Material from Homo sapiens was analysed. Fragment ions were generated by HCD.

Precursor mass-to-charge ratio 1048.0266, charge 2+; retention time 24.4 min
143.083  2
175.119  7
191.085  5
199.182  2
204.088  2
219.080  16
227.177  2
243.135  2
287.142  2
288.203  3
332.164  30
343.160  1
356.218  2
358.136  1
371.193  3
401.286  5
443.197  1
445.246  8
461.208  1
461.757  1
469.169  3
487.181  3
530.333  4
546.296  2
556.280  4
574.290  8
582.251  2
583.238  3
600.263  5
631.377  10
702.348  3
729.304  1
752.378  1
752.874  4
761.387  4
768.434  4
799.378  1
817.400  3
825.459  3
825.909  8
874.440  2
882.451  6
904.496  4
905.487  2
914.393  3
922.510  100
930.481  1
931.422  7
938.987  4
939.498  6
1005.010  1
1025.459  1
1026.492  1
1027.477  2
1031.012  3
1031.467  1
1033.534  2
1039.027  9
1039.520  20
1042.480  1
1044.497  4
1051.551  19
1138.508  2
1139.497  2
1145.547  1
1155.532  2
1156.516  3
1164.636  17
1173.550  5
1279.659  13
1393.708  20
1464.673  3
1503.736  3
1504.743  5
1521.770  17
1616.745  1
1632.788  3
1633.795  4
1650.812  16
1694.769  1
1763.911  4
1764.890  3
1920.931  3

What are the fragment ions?
175.12 y1 +R
288.20 y2 +L
401.29 y3 +L
530.33 y4 +E
631.38 y5 +T
768.43 y6 +H
825.46 y7 +G
922.51 y8 +P
1051.55 y9 +E
1164.64 y10 +L
1279.66 y11 +D
1393.71 y12 +N
1521.77 y13 +Q
761.39 y13^2
1650.81 y14 +E
825.91 y14^2
1763.91 y15 +L
882.45 y15^2
938.99 y16^2 +L
219.08 b2 +SM
332.16 b3 +L
445.25 b4 +L
574.29 b5 +E
702.35 b6 +Q
931.42 b8 +ND
1044.50 b9 +L
1173.55 b10 +E
1464.67 b13 +PGH
1694.77 b15 +TE
1920.93 b17 +LL
904.50 y8-H2O
905.49 y8-NH3
1033.53 y9-H2O
1503.74 y13-H2O
1504.74 y13-NH3
752.38 y13-H2O^2
752.87 y13-NH3^2
1632.79 y14-H2O
1633.80 y14-NH3
817.40 y14-NH3^2
930.48 y16-NH3^2
556.28 b5-H2O
914.39 b8-NH3
1026.49 b9-H2O
1027.48 b9-NH3
1155.53 b10-H2O
1156.52 b10-NH3
191.09 a2
546.30 a5
1145.55 a10
1039.03 precursor-H2O^2
1039.52 precursor-NH3^2
199.18 internal-LL-CO
227.18 internal-LL
243.14 internal-LE
343.16 internal-NDL
356.22 internal-LLE
358.14 internal-QND
371.19 internal-LEQ
487.18 internal-EQND

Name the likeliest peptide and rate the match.
  SMLLEQNDLEPGHTELLR	99%

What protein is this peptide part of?
FAS-associated death domain protein (FADD, Q13158), residues 47 to 64.